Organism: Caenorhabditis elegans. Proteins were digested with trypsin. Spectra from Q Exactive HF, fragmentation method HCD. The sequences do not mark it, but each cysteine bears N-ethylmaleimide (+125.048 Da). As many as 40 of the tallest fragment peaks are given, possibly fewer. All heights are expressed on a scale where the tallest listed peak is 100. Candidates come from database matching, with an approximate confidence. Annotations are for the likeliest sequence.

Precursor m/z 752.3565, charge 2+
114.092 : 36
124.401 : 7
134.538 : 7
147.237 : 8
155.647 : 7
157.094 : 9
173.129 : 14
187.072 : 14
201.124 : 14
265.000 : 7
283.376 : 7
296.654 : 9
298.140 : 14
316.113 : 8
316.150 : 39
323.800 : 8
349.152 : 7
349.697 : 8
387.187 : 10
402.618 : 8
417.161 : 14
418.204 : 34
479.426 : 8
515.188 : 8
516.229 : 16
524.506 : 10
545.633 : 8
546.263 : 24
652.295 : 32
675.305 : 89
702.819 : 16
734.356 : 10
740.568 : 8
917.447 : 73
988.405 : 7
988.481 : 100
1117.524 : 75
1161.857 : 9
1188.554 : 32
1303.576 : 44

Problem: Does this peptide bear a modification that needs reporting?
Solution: Affirmative: a diglycine remnant of ubiquitin on K7.

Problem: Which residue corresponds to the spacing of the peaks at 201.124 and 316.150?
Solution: A residue mass of 115.027, that of aspartate (D), matches the observed gap of 115.026.

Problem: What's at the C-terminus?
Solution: Arginine (R).

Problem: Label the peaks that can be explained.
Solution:
418.204: y3
546.263: y4
675.305: y5
917.447: y6
988.481: y7
1117.524: y8
1188.554: y9
1303.576: y10
652.295: y10(2+)
702.819: y11(2+)
201.124: b2
316.150: b3
387.187: b4
516.229: b5
298.140: b3-H2O
173.129: a2
187.072: int(DA)
316.113: int(DAE)
417.161: int(TDAE)

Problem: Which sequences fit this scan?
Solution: VTDAEAK(gg)EQNER
Confidence: 99%
Could also be: nothing close